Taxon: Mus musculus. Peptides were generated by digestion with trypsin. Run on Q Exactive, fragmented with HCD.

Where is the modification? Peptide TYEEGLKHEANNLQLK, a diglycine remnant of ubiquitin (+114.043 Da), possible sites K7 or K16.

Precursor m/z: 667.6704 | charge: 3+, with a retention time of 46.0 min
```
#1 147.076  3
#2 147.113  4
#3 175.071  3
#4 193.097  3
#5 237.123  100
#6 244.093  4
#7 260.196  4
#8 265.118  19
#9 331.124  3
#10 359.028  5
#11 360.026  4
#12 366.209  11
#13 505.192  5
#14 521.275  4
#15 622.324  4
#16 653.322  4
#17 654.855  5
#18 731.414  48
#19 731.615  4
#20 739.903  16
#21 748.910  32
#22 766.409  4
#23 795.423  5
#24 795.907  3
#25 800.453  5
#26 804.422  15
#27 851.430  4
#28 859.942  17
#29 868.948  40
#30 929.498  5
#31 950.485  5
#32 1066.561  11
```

What is seen for y7 at 800.453, y8 at 929.498 and y9 at 1066.561 fits K7 and does not fit K16. Site: K7. Peptide: TYEEGLK(+114.04)HEANNLQLK.

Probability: 99%
Marked peaks: 147.113: y1, 237.123: a2, 260.196: y2, 265.118: b2, 505.192: b4-H2O, 654.855: y10 2+, 739.903: y12 2+, 795.423: y13-H2O 2+, 795.907: y13-NH3 2+, 800.453: y7, 804.422: y13 2+, 859.942: y14-H2O 2+, 868.948: y14 2+, 929.498: y8, 950.485: y15 2+, 1066.561: y9